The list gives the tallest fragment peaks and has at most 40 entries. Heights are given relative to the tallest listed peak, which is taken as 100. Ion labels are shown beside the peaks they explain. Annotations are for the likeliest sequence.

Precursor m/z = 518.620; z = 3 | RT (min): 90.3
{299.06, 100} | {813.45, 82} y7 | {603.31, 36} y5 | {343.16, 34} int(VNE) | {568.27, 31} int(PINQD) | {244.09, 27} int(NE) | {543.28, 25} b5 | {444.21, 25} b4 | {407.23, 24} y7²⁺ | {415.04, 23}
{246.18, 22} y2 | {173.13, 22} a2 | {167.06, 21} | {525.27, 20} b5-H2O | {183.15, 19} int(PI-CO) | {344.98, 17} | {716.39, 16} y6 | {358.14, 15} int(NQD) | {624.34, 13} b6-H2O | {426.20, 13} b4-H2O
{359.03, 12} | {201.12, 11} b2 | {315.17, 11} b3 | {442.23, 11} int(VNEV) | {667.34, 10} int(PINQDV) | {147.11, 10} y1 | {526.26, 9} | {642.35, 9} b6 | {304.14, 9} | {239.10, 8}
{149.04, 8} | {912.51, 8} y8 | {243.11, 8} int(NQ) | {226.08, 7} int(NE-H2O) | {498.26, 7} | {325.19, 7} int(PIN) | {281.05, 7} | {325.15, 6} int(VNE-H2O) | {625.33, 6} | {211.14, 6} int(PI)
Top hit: TVNEVVVPINQDVK, probable
PTMs: none | Formula: C68H116N18O23 | Calculated mass: 1552.8461 Da | Intensity explained: 70% | Cleavages seen: 10 of 13 | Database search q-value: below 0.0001 | Protein: Cytochrome c oxidase subunit 2 (B9G79_16890, A0A1Z3NCC6) | Measured neutral mass: 1552.838 Da

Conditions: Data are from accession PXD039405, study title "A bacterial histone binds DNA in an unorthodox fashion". Conditions of this sample: organism: Bdellovibrio bacteriovorus; material: cells; extract: whole cell extract; method: Q Exactive, HCD, 120 min gradient. Digestion: trypsin. Precursor fragmentation: HCD.